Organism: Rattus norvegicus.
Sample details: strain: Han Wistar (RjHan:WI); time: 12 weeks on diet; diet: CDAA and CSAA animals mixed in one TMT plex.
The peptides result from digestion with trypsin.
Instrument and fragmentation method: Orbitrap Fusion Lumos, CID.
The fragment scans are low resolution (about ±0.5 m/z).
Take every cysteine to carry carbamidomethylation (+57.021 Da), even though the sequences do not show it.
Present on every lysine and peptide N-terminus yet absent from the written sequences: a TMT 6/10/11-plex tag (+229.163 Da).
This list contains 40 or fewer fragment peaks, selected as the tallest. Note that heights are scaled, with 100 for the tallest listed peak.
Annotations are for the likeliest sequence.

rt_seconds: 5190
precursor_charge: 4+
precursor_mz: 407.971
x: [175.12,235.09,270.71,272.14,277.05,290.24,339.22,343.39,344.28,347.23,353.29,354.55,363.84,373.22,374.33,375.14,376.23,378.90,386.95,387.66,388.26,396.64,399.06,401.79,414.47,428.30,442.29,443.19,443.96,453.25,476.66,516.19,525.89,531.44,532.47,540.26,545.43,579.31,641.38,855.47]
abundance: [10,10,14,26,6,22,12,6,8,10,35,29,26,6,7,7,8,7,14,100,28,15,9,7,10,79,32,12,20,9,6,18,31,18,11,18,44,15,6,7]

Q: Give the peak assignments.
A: 175.12 -> y_1 +R; 272.14 -> y_2 +P; 540.26 -> y_4 +MH; 270.71 -> y_4²⁺; 339.22 -> y_5²⁺ +H; 387.66 -> y_6²⁺ +P; 525.89 -> y_8²⁺ +FE; 396.64 -> y_9³⁺ +H; 343.39 -> b_1 +L; 442.29 -> b_2 +V; 579.31 -> b_3 +H; 290.24 -> b_3²⁺; 855.47 -> b_5 +FE; 428.30 -> b_5²⁺; 476.66 -> b_6²⁺ +P; 545.43 -> b_7²⁺ +H; 378.90 -> y_6-H2O²⁺; 363.84 -> b_4²⁺ or b_7³⁺; 443.19 -> b_2 M+1

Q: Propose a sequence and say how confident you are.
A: LVHFEPHMHPR (prob. 99%)

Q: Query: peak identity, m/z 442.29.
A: Peak at m/z 442.29, assigned b_2: the first 2 residues (LV), charge 1+.